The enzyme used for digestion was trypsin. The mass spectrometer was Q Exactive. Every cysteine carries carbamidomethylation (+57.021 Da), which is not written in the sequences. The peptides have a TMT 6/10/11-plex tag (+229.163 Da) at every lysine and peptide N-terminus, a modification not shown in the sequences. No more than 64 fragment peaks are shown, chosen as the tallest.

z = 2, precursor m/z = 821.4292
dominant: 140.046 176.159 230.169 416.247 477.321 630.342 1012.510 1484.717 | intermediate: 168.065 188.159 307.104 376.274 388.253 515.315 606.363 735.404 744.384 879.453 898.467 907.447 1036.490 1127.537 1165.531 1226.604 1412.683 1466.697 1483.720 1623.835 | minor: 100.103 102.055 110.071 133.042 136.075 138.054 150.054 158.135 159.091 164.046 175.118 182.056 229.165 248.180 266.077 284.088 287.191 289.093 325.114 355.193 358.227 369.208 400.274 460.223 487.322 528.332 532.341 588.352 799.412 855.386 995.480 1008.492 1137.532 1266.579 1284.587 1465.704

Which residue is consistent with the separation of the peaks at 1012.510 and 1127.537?
With a residue mass of 115.027, aspartate (D) matches the gap of 115.027.

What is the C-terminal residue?
Lysine, K.

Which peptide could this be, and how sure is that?
WVDNYQ[+0.9840]ETK
How sure: 99%
Alternatives: -

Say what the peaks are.
cleaved tag (230.17) | b3+ (630.34) | b1+ (416.25) | y6+ (1012.51) | y2+ (477.32) | y1+ (376.27) | y7+ (1127.54) | y8+ (1226.60) | b2+ (515.32) | y3+ (606.36) | a1+ (388.25) | b4+ (744.38) | b6+ (1036.49) | y4+ (735.40) | b7+ (1165.53) | y5+ (898.47) | b5+ (907.45) | a5+ (879.45) | a2+ (487.32) | y6-NH3+ (995.48) | b8+ (1266.58) | Y immonium (136.08) | a6+ (1008.49) | a7+ (1137.53) | E immonium (102.06) | y3-H2O+ (588.35) | W immonium (159.09)

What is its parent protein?
Failed axon connections homolog (NEMVEDRAFT_v1g98829, A7RZI7), residues 108 to 116.

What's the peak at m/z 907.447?
The signal at m/z 907.447 corresponds to b5+, namely the first 5 residues (WVDNY), charge 1+.

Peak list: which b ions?
b1, b2, b3, b4, b5, b6, b7 and b8.